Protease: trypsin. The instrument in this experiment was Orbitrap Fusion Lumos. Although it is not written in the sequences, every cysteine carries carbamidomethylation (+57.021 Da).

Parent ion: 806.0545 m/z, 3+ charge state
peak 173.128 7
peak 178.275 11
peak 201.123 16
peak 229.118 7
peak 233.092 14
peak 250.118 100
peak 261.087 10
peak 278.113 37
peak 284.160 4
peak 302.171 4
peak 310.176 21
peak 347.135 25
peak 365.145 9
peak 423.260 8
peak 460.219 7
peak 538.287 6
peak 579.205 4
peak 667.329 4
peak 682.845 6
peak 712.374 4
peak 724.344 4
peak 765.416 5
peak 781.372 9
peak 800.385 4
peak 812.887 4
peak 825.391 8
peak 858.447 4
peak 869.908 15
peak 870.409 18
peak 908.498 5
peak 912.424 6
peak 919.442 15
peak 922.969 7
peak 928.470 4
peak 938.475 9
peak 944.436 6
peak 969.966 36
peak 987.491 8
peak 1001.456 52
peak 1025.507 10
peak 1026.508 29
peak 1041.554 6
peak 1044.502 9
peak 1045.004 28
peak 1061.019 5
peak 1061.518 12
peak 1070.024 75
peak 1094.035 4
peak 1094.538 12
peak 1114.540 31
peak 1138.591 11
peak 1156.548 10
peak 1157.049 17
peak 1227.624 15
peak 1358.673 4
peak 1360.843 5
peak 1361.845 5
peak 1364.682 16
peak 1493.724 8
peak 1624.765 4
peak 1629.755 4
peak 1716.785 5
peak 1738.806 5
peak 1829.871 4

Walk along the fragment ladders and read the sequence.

In neutral form, the 3+ precursor at m/z 806.0545 has a mass of 2415.142 Da.

We read the y series from the C-terminus, starting from water plus a proton (19.018):
y2 310.176: +291.158 = a gap, perhaps K + Y
y3 423.260: +113.084 = L/I
y4 538.287: +115.027 = D
y5 667.329: +129.042 = E
y6 781.372: +114.043 = N
y7 944.436: +163.064 = Y
y8 1001.456: +57.020 = G
y9 1114.540: +113.084 = L/I
y10 1227.624: +113.084 = L/I
y11 1364.682: +137.058 = H
y12 1493.724: +129.042 = E
y13 1624.765: +131.041 = M
y14 1738.806: +114.041 = N
Final y -> MH+: 677.34 = a stretch that the mass alone does not identify

The b ions, taken from the N-terminus, build up from a proton (1.007):
b2 278.113: +277.106 = a gap, perhaps N + Y
b3 365.145: +87.032 = S

Given the precursor mass, the b ion at 365.145 and the y ion at 1738.806 break bonds that are 313.21 apart: a stretch that the mass alone does not identify

These singly charged ions give only part of the sequence: [gap 277.106]S[gap 313.21]NMEHLLGYNEDL[gap 291.158]. L stands for leucine or isoleucine, which have the same mass.

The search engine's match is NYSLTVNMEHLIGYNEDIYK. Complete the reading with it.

The gap of 277.106 is NY, calculated 277.106.
The gap of 313.21 is LTV, calculated 313.200.
The gap of 291.158 is YK, calculated 291.158.
Total: 2415.142 Da calculated, 2415.142 Da from the precursor.

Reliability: 0.99
Fragment ions: 173.128 -> internal-SL-CO, 201.123 -> internal-SL, 229.118 -> internal-DI, 250.118 -> a2+, 261.087 -> b2-NH3+, 278.113 -> b2+, 284.160 -> internal-SLT-H2O, 302.171 -> internal-SLT, 310.176 -> y2+, 347.135 -> b3-H2O+, 365.145 -> b3+, 423.260 -> y3+, 460.219 -> b4-H2O+, 538.287 -> y4+, 667.329 -> y5+, 682.845 -> y11++, 781.372 -> y6+, 800.385 -> precursor-NH3+++, 812.887 -> y13++, 869.908 -> y14++, 870.409 -> y14++ M+1, 919.442 -> y15++, 944.436 -> y7+, 969.966 -> y16++, 1001.456 -> y8+, 1026.508 -> y17++, 1061.019 -> y18-H2O++, 1061.518 -> y18-NH3++, 1070.024 -> y18++, 1114.540 -> y9+, 1227.624 -> y10+, 1364.682 -> y11+, 1493.724 -> y12+, 1624.765 -> y13+, 1738.806 -> y14+